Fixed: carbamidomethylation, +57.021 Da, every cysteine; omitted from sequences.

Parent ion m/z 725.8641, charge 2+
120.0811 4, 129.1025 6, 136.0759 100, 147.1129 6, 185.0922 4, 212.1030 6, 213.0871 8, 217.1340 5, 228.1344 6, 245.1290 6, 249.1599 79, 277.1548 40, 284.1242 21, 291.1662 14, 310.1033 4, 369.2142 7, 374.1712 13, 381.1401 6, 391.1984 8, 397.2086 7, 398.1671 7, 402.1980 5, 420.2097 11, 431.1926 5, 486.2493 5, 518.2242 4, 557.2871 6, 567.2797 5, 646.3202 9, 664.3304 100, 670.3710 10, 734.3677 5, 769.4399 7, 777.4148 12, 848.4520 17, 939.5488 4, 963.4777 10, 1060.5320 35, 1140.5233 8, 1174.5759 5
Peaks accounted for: 147.1129 y1, 291.1662 y3, 420.2097 y4, 567.2797 y5, 664.3304 y6, 777.4148 y7, 848.4520 y8, 963.4777 y9, 1060.5320 y10, 1174.5759 y11, 277.1548 b2, 391.1984 b3, 129.1025 y1-H2O, 402.1980 y4-H2O, 646.3202 y6-H2O, 374.1712 b3-NH3, 249.1599 a2, 185.0922 int. PD-CO, 212.1030 int. NP, 213.0871 int. PD, 217.1340 int. PF-CO, 228.1344 int. LN, 245.1290 int. PF, 284.1242 int. PDA, 397.2086 int. PDAL, 398.1671 int. NPDA, 431.1926 int. PFEG, 518.2242 int. PFEGS, 120.0811 F immonium, 136.0759 Y immonium
ID: YLNPDALPFEGSK
Reliability: 99%
Mods: none; Calculated mass: 1449.7140 Da; Precursor mass error: -0.2 ppm; Matched intensity: 90%; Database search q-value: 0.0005; Precursor neutral mass: 1449.714 Da; Order not shown by the fragments: Y1-L2, G11-S12

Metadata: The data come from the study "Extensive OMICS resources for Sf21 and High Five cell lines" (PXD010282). The study covers Spodoptera frugiperda and Trichoplusia ni. The sample: strain: Sf21; material: cells; extract: tryptic peptides, high pH reversed-phase prefractionated; method: MaxQuant Andromeda peak list, HCD FTMS. Proteins were subjected to digestion with trypsin. Processing: isotope clusters collapsed and converted to charge 1; other peaks left as measured.